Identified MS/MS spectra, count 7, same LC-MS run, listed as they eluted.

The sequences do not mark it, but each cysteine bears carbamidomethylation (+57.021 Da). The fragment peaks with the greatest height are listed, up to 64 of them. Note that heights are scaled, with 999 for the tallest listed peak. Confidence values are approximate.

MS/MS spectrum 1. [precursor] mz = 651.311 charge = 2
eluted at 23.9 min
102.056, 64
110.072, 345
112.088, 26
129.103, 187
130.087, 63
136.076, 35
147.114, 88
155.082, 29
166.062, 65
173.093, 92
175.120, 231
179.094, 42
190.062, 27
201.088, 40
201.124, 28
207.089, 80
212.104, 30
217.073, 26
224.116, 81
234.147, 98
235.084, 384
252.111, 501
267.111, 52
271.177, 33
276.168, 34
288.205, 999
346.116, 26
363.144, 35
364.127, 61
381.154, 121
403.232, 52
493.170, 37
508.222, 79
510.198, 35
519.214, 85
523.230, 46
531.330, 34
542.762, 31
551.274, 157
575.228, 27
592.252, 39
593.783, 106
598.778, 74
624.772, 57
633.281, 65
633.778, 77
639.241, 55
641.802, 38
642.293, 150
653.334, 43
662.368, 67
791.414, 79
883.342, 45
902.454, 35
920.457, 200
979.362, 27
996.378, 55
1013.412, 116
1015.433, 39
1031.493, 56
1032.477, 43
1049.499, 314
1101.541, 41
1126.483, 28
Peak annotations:
ion	m/z
y1 +R	175.120
y2 +L	288.205
y3 +D	403.232
y4 +K	531.330
y5 +M	662.368
y6 +E	791.414
y7 +E	920.457
y8 +E	1049.499
y9²⁺ +H	593.783
b2 +NH	252.111
b3 +E	381.154
b4 +E	510.198
b5 +E	639.241
b8 +MKD	1013.412
b9 +L	1126.483
y2-NH3	271.177
y8-H2O	1031.493
y8-NH3	1032.477
b2-NH3	235.084
b3-H2O	363.144
b3-NH3	364.127
b4-NH3	493.170
b8-NH3	996.378
a2	224.116
parent-H2O²⁺	641.802
parent-NH3²⁺	642.293
HE internal	267.111
E immonium	102.056
H immonium	110.072
R-NH3 immonium	112.088
Candidates:
1. NHEEEMKDLR with an M+1 precursor (very likely, 90%)
Share of listed intensity explained: 69%
Backbone bonds with an ion: 9 of 9
Residues the ladder does not order: none

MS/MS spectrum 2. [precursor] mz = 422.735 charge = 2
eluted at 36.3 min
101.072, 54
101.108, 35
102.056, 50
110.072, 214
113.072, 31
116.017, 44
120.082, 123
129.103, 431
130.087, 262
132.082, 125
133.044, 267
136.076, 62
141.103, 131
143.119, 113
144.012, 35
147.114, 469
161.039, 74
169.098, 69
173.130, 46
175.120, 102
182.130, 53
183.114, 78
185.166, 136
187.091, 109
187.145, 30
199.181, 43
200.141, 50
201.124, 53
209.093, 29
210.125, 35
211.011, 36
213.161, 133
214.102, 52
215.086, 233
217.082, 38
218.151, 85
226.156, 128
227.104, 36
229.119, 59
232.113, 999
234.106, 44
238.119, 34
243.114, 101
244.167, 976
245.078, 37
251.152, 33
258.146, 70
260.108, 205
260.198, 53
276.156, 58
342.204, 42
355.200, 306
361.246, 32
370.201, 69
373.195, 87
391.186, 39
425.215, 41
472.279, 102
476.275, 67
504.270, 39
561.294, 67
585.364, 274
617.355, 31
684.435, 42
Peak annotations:
ion	m/z
y1 +K	147.114
y2 +P	244.167
y4 +VE	472.279
y5 +L	585.364
y6 +V	684.435
b2 +CV	260.108
b3 +L	373.195
y1-H2O	129.103
y1-NH3	130.087
y2-H2O	226.156
y3-H2O	355.200
a1	133.044
a2	232.113
VL-CO internal	185.166
VE-CO internal	201.124
EP-H2O internal	209.093
VL internal	213.161
EP internal	227.104
VE internal	229.119
LVE internal	342.204
K immonium	101.108
E immonium	102.056
Candidates:
1. CVLVEPK (near certain, 99%)
Share of listed intensity explained: 64%
Backbone bonds with an ion: 5 of 6
Residues the ladder does not order: V4-E5

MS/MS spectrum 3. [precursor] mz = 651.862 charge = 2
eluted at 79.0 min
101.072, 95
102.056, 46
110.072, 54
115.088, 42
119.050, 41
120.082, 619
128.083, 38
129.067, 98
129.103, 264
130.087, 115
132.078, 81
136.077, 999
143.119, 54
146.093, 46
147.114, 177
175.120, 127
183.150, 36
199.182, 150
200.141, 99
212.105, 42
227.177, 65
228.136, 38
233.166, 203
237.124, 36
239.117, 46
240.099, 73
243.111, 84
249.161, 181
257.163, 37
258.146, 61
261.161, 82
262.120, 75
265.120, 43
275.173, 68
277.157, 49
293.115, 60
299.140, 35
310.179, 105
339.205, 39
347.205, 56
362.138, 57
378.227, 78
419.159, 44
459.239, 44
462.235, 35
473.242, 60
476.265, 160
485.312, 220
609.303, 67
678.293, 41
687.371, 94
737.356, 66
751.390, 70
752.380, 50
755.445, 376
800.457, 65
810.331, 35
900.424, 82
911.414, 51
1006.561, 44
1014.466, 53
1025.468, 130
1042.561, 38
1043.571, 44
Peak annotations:
ion	m/z
y1 +K	147.114
y2 +Q	275.173
y4 +PI	485.312
y6 +SD	687.371
y7 +I	800.457
y9 +NQ	1042.561
b2 +LF	261.161
y1-H2O	129.103
y1-NH3	130.087
y2-H2O	257.163
y2-NH3	258.146
a2	233.166
PIQ internal	339.205
Q immonium	101.072
F immonium	120.082
y9 13C	1043.571
Candidates:
1. LFNQISDPIQK (near certain, 99%)
Share of listed intensity explained: 33%
Backbone bonds with an ion: 6 of 10
Residues the ladder does not order: L1-F2, N3-Q4, S6-D7, P8-I9
Likely interfering peptide: AAFNYQFDATR, charge 2, m/z 652.31; its peaks: y1 175.120, y3 347.205, y4 462.235, y5 609.303, y7 900.424, y8 1014.466

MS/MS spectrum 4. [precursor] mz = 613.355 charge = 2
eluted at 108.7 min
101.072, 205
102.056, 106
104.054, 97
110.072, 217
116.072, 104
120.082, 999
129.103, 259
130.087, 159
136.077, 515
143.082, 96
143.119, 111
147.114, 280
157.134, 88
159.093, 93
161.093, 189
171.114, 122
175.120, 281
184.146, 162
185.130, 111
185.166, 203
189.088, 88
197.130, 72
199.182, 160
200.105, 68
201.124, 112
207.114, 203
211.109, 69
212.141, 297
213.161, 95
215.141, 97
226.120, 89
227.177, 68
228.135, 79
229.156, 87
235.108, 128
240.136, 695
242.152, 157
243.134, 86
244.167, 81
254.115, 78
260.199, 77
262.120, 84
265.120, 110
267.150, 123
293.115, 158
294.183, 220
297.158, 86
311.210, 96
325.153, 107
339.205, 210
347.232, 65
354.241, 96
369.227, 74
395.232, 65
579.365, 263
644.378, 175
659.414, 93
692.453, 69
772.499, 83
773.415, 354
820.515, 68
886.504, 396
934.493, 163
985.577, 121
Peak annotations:
ion	m/z
y1 +R	175.120
y3 +PP	369.227
y5 +PL	579.365
y6 +L	692.453
y7 +Q	820.515
b2 +YE	293.115
a2	265.120
Q immonium	101.072
E immonium	102.056
Y immonium	136.077
Candidates:
1. YEIQLPLPPR (very likely, 90%)
Share of listed intensity explained: 18%
Backbone bonds with an ion: 6 of 9
Residues the ladder does not order: Y1-E2, P6-L7

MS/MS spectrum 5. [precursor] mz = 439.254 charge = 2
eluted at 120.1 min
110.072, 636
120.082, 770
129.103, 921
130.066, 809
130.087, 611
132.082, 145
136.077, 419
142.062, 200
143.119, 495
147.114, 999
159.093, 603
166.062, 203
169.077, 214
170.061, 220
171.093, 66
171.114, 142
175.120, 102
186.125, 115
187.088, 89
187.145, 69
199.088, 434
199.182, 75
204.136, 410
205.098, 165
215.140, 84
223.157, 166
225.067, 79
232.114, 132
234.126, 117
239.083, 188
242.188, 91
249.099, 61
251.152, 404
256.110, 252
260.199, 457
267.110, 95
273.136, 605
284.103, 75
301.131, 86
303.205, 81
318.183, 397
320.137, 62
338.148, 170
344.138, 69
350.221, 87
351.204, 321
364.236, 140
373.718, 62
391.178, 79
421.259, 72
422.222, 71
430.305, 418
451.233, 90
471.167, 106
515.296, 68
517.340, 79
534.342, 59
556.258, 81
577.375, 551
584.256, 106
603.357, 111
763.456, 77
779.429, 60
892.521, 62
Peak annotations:
ion	m/z
y1 +K	147.114
y2 +L	260.199
y4 +GL	430.305
y5 +F	577.375
y6 +W	763.456
b2 +NW	301.131
y1-H2O	129.103
y1-NH3	130.087
y2-H2O	242.188
y6-NH3²⁺	373.718
b2-NH3	284.103
a2	273.136
FGL internal	318.183
WFG internal	391.178
F immonium	120.082
W immonium	159.093
Candidates:
1. NWFGLLK (near certain, 99%)
Share of listed intensity explained: 45%
Backbone bonds with an ion: 5 of 6
Residues the ladder does not order: G4-L5

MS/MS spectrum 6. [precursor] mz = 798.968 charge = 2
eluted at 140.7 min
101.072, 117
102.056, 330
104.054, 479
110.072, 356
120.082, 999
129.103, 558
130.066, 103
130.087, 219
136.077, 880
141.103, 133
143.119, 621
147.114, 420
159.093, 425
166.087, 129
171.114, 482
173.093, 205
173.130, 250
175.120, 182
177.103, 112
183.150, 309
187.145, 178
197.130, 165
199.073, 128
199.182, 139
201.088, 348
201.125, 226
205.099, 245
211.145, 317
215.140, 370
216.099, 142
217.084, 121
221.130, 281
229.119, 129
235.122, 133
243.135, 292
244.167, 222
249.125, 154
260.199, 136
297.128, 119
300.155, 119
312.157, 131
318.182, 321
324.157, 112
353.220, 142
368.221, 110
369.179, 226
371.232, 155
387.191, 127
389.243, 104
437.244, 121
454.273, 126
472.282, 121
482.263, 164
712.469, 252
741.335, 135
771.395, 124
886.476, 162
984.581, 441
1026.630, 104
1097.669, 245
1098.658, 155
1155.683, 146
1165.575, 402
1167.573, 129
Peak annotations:
ion	m/z
y1 +K	147.114
y2 +I	260.199
y3 +E	389.243
y6 +PLI	712.469
y9 +GNT	984.581
y10 +I	1097.669
b2 +GI	171.114
b3 +E	300.155
b4 +S	387.191
y1-H2O	129.103
y1-NH3	130.087
y3-H2O	371.232
b4-H2O	369.179
b5-H2O	482.263
a2	143.119
E immonium	102.056
Candidates:
1. GIESLIGNTPLIEIK (near certain, 99%)
Share of listed intensity explained: 30%
Backbone bonds with an ion: 9 of 14
Residues the ladder does not order: G1-I2, G7-T9, P10-I12

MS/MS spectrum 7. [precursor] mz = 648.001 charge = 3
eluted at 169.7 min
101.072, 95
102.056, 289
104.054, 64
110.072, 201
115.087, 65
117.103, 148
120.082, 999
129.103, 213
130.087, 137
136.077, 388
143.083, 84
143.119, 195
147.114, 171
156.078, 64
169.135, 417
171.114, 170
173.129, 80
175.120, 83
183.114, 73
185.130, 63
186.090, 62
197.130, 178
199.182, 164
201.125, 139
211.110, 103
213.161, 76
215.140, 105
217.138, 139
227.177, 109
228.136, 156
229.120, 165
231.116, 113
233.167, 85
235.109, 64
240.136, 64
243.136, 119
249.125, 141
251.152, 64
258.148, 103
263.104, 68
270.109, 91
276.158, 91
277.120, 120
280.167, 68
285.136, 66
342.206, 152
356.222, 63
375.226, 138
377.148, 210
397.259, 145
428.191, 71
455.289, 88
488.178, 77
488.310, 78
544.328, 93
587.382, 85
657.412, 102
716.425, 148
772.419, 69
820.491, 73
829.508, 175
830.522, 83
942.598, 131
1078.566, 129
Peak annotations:
ion	m/z
y1 +K	147.114
y3 +HL	397.259
y4 +F	544.328
y5 +L	657.412
y8 +EEY	1078.566
b2 +VQ	228.136
y1-H2O	129.103
y1-NH3	130.087
b2-NH3	211.110
FND internal	377.148
Q immonium	101.072
E immonium	102.056
H immonium	110.072
F immonium	120.082
Y immonium	136.077
Candidates:
1. VQFNDFIEEYLFHLK (very likely, 90%)
Share of listed intensity explained: 39%
Backbone bonds with an ion: 6 of 14
Residues the ladder does not order: V1-Q2, F3-I7, E8-Y10, H13-L14
Likely interfering peptide: EFLDATEPVLLEVIVEK, charge 3, m/z 648.69; its peaks: y2 276.158, b2 277.120, y3 375.226, y4 488.310, y5 587.382, y6 716.425, y7 829.508, y8 942.598

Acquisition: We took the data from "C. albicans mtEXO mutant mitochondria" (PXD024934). Sample organism: Candida albicans. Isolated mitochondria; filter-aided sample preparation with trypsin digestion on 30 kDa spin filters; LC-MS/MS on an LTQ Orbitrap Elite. Conditions of this sample: material: isolated mitochondria; extract: FASP trypsin digest. enzyme=trypsin. Instrument: LTQ Orbitrap Elite; fragmentation: HCD.